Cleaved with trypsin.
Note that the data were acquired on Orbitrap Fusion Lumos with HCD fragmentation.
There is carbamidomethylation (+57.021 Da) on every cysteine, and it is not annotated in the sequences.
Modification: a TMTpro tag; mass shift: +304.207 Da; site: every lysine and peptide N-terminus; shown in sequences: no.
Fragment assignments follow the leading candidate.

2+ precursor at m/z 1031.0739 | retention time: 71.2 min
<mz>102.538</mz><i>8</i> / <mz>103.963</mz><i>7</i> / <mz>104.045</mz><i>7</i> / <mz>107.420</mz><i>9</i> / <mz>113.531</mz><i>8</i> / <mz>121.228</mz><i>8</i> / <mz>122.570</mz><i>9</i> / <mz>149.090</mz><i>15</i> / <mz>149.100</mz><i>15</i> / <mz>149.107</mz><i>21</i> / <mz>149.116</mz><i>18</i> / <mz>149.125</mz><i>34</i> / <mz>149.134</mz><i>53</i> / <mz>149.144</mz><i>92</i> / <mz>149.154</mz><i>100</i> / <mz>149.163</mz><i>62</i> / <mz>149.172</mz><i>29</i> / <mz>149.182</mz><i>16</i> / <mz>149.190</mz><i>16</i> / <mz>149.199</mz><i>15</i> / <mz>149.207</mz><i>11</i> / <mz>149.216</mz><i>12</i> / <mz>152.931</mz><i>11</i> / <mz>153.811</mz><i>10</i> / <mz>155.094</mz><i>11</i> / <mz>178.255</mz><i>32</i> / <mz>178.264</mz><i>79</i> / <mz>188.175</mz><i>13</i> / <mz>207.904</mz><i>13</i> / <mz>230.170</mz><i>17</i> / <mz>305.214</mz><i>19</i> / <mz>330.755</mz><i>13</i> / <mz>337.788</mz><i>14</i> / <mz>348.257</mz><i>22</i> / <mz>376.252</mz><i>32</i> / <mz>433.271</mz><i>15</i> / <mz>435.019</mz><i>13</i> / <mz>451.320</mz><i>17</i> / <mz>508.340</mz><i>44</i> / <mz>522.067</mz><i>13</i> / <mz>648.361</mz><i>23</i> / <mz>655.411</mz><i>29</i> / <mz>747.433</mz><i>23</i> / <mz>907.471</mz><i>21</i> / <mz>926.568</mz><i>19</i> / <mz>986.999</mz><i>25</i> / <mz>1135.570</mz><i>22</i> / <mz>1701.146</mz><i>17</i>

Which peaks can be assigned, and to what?
y1 +K 451.320
y2 +G 508.340
y3 +F 655.411
y6 +ATV 926.568
b1 +A 376.252
b2 +G 433.271
b4 +TN 648.361
b5 +V 747.433
b6 +C 907.471
b8 +LD 1135.570
a1 348.257
tag ion 305.214

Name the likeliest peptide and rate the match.
AGTNVCLDATVFGK, probability 99%

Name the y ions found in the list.
y1, y2, y3 and y6.